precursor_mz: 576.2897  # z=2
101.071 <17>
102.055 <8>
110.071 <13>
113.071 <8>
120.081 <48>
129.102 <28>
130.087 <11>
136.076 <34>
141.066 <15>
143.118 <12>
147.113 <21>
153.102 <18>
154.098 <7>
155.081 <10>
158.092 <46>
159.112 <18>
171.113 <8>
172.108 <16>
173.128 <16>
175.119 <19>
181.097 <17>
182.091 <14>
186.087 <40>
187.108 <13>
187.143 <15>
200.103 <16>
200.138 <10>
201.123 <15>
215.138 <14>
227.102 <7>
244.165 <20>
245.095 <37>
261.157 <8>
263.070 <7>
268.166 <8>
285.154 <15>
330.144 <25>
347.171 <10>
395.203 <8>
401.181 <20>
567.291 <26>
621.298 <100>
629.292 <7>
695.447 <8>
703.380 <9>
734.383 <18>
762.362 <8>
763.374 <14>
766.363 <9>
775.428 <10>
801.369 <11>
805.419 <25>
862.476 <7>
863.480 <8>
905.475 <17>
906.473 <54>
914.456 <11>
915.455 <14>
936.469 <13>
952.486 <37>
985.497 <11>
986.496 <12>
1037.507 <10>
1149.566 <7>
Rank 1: QAFAIPEGYR
ID confidence: highly likely, 90%
Alternatives: -
Modified residues: none | Formula: C53H78N14O15 | Error: -10.6 ppm | Intensity explained: 44% | Bonds covered: 6 of 9 | Residues the ladder does not order: Q1-A2, P6-E7, G8-Y9
Labelled peaks:
101.071	a1
102.055	Imm-E
120.081	Imm-F
136.076	Imm-Y
158.092	y1-NH3
172.108	a2
175.119	y1
182.091	b2-H2O
200.103	b2
227.102	internal PE
330.144	b3-NH3
347.171	b3
395.203	y3
401.181	b4-NH3
567.291	p-H2O^2
621.298	y5
734.383	y6
805.419	y7
952.486	y8

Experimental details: Digestion protease: trypsin. Spectra from Orbitrap Exploris 480, fragmentation method HCD.